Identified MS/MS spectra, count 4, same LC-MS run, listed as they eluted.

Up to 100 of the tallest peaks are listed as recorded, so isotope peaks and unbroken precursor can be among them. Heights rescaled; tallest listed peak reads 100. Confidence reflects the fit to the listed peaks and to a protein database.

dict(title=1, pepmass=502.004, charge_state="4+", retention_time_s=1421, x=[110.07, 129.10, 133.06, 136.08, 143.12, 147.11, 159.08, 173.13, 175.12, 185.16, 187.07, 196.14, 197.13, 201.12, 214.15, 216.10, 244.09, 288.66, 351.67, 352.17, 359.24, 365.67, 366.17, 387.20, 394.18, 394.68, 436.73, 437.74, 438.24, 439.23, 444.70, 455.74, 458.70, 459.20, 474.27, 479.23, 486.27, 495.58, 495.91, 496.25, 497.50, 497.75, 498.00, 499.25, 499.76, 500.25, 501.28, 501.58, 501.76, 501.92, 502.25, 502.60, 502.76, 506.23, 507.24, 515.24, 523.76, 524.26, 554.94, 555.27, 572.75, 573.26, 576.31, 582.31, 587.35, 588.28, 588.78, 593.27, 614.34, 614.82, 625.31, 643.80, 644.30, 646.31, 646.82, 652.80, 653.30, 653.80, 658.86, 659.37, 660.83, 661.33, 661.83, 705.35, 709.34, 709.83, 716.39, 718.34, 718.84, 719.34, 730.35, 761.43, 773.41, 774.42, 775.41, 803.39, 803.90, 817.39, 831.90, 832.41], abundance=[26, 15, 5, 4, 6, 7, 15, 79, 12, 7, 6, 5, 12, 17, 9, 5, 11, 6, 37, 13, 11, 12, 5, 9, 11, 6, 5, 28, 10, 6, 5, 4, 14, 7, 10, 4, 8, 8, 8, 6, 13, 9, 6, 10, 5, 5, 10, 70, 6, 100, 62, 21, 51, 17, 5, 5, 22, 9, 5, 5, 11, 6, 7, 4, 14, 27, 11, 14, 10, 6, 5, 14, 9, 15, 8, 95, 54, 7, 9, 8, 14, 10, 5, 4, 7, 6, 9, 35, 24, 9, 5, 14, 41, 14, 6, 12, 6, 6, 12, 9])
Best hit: QLTGGLDAERASTEADRSK, 0.99
Peaks accounted for:
y1-H2O 129.10
y1 147.11
a2 214.15
y5++ 288.66
b5-H2O 439.23
y13+++ 479.23
p-H2O++++ 497.50
p-NH3++++ 497.75
p-NH3++++ M+1 498.00
y16+++ 554.94
y16+++ M+1 555.27
y5 576.31
y11++ 625.31
y12++ 660.83
y12++ M+1 661.33
y12++ M+2 661.83
y6 705.35
y13-H2O++ 709.34
y13-NH3++ 709.83
y13++ 718.34
y13++ M+1 718.84
y13++ M+2 719.34
y15++ 803.39
y16++ 831.90

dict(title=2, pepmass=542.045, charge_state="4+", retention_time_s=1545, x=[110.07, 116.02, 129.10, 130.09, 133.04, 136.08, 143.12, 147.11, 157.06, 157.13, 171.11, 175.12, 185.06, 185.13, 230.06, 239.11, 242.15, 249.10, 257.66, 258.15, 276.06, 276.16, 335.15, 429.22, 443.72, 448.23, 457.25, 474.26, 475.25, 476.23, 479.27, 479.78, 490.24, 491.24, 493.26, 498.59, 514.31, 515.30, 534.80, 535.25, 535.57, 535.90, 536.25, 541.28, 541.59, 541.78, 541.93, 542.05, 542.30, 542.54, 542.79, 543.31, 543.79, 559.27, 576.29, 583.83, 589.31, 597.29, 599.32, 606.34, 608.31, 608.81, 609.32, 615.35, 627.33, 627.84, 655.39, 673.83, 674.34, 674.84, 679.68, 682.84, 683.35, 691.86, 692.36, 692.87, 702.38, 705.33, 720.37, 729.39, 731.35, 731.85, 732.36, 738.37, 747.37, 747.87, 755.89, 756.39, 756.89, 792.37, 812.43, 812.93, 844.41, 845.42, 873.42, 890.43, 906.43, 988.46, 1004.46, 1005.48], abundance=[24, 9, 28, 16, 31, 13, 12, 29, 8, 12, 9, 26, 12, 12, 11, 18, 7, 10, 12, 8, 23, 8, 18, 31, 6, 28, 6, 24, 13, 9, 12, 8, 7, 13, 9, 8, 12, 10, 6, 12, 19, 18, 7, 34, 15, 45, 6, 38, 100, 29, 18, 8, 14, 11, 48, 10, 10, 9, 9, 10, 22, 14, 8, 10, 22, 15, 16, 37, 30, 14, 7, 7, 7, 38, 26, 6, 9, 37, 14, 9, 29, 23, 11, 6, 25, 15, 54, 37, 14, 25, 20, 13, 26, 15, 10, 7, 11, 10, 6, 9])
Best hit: RSQGIIQESHTQRDLLQR, 0.90
Peaks accounted for:
imm. H 110.07
y1 175.12
b4 429.22
b8-NH3++ 448.23
y8++ 515.30
p++++ 542.05
y9++ 583.83
y10++ 627.33
b6 655.39
y11-H2O++ 682.84
y11++ 691.86
y11++ M+1 692.36
y11++ M+2 692.87
y12-NH3++ 747.37
y12-NH3++ M+1 747.87
y12++ 755.89
y12++ M+1 756.39
y12++ M+2 756.89
y13++ 812.43
y13++ M+1 812.93

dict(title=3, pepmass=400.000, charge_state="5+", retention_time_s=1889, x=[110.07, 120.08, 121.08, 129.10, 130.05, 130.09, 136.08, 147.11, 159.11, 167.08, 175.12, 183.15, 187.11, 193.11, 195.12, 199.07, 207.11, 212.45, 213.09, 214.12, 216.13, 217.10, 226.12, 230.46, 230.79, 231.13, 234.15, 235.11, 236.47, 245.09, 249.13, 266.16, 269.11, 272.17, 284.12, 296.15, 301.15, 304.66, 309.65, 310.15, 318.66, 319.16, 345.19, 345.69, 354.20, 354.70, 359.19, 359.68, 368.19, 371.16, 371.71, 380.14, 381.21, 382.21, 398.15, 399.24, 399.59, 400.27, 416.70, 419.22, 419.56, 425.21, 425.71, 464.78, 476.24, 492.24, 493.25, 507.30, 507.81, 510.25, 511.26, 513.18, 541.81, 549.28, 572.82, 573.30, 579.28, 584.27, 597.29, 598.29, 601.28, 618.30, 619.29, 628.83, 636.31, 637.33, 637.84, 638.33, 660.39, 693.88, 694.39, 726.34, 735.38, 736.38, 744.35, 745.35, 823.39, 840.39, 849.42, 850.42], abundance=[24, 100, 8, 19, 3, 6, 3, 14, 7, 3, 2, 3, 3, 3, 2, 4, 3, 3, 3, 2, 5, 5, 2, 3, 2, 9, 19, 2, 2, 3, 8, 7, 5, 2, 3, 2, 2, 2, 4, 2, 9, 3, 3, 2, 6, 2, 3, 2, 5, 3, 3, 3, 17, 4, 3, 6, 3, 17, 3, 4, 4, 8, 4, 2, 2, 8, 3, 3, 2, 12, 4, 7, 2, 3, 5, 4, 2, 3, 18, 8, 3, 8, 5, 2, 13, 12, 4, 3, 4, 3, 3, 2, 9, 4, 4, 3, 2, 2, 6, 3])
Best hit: HMEDPLEMERSPQLRK, 0.99
Peaks accounted for:
imm. H 110.07
y1-H2O 129.10
y1-NH3 130.09
y1 147.11
b2 269.11
b3-H2O 380.14
b3 398.15
y8++ 507.30
b4 513.18
y9++ 572.82
y10-NH3++ 628.83
y10++ 637.33
y11++ 693.88
Another precursor seems to contribute: KHPDASVNFSEFSK, 4+, precursor 398.95. Ions: y2 234.15, b2 266.16, y3 381.21, y4 510.25, b5 549.28, y5 597.29, b6 636.31, b7 735.38, b8 849.42

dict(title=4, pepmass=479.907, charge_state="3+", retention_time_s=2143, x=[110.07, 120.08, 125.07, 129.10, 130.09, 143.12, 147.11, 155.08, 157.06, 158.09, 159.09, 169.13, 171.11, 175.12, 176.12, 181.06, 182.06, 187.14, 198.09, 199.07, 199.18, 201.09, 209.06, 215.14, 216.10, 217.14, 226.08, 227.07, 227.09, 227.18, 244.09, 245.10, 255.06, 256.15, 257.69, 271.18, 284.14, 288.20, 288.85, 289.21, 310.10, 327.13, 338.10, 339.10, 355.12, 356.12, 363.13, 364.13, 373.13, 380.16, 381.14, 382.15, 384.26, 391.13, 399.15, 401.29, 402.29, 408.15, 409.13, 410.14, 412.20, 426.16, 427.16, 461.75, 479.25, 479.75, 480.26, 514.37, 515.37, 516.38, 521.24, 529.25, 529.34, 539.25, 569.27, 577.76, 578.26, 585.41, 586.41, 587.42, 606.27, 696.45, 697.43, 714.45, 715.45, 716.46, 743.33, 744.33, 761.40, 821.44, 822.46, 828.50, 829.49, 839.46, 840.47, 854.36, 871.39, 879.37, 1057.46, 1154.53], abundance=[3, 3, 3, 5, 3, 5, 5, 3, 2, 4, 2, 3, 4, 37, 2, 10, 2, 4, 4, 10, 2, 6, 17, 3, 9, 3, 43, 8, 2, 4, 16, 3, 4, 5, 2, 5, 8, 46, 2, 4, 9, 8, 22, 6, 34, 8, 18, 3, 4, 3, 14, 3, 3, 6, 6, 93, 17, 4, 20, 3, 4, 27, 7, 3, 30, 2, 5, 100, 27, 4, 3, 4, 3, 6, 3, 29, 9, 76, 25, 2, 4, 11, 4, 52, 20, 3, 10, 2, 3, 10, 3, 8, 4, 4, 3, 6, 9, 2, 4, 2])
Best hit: LGIPWQHSENEK, 0.90
Peaks accounted for:
imm. H 110.07
y1-H2O 129.10
y1-NH3 130.09
a2 143.12
y1 147.11
imm. W 159.09
b2 171.11
y8++ 529.25
y9++ 577.76
y5 606.27
y6 743.33
y6 M+1 744.33
y7-NH3 854.36
y7 871.39
y8 1057.46
y9 1154.53
Another precursor seems to contribute: ENEALLLR, 2+, precursor 479.27. Ions: y1 175.12, b2 244.09, y2 288.20, b3 373.13, y3 401.29, y4 514.37, y5 585.41, y6 714.45, y7 828.50

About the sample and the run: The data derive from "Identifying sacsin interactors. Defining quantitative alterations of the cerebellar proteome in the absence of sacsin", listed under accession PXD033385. Organisms in this study: Homo sapiens and Mus musculus. Recorded for this sample: strain: C57BL/6; material: cerebellum; genotype: wild type; extract: whole tissue lysate (8 M urea); method: Orbitrap Exploris 480. Cleaved with trypsin. Fragmentation | HCD.